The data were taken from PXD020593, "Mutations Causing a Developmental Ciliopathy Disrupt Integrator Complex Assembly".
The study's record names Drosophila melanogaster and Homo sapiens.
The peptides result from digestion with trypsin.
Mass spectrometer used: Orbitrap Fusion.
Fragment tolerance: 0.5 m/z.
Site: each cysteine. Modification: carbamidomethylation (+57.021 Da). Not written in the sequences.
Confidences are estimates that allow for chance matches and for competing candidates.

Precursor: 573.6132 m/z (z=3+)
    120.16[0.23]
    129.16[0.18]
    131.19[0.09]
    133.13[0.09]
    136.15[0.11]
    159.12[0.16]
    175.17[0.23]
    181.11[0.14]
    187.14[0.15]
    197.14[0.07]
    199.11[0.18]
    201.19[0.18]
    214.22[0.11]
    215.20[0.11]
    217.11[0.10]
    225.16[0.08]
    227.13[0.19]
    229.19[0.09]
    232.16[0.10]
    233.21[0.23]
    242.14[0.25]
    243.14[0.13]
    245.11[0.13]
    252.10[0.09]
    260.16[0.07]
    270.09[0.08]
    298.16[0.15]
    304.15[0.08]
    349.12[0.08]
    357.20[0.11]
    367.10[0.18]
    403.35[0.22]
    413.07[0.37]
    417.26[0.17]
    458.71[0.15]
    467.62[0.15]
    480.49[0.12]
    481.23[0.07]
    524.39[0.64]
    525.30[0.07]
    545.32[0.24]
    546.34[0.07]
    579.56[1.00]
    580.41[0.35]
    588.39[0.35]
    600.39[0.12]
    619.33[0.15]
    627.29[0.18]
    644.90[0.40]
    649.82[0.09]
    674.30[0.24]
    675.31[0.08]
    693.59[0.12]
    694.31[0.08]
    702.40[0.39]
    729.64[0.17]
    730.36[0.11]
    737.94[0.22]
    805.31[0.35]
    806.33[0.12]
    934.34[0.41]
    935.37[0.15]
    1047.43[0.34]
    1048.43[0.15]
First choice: EDADLQLEMEKLER
Assignment confidence: firm, 99%
Alternatives: none
Precursor error: -0.9 ppm
Explained intensity: 46%
Backbone bonds with an ion: 12 of 13
Order not fixed by the main ion series: E1-D2
Interpreted peaks:
    120.16[0.23] <unknown>
    129.16[0.18] <unknown>
    131.19[0.09] <unknown>
    133.13[0.09] <unknown>
    136.15[0.11] <unknown>
    159.12[0.16] <unknown>
    175.17[0.23] <y1>
    181.11[0.14] <unknown>
    187.14[0.15] <unknown>
    197.14[0.07] <unknown>
    199.11[0.18] <unknown>
    201.19[0.18] <unknown>
    214.22[0.11] <unknown>
    215.20[0.11] <unknown>
    217.11[0.10] <unknown>
    225.16[0.08] <unknown>
    227.13[0.19] <unknown>
    229.19[0.09] <unknown>
    232.16[0.10] <unknown>
    233.21[0.23] <unknown>
    242.14[0.25] <unknown>
    243.14[0.13] <unknown>
    245.11[0.13] <b2>
    252.10[0.09] <unknown>
    260.16[0.07] <unknown>
    270.09[0.08] <unknown>
    298.16[0.15] <unknown>
    304.15[0.08] <y2>
    349.12[0.08] <unknown>
    357.20[0.11] <unknown>
    367.10[0.18] <unknown>
    403.35[0.22] <y6(2+)>
    413.07[0.37] <b4-H2O>
    417.26[0.17] <y3>
    458.71[0.15] <unknown>
    467.62[0.15] <y7(2+)>
    480.49[0.12] <unknown>
    481.23[0.07] <unknown>
    524.39[0.64] <y8(2+)>
    525.30[0.07] <unknown>
    545.32[0.24] <y4>
    546.34[0.07] <y4 13C>
    579.56[1.00] <unknown>
    580.41[0.35] <unknown>
    588.39[0.35] <y9(2+)>
    600.39[0.12] <unknown>
    619.33[0.15] <unknown>
    627.29[0.18] <unknown>
    644.90[0.40] <y10(2+)>
    649.82[0.09] <unknown>
    674.30[0.24] <y5>
    675.31[0.08] <y5 13C>
    693.59[0.12] <unknown>
    694.31[0.08] <unknown>
    702.40[0.39] <y11(2+)>
    729.64[0.17] <unknown>
    730.36[0.11] <unknown>
    737.94[0.22] <y12(2+)>
    805.31[0.35] <y6>
    806.33[0.12] <y6 13C>
    934.34[0.41] <y7>
    935.37[0.15] <y7 13C>
    1047.43[0.34] <y8>
    1048.43[0.15] <y8 13C>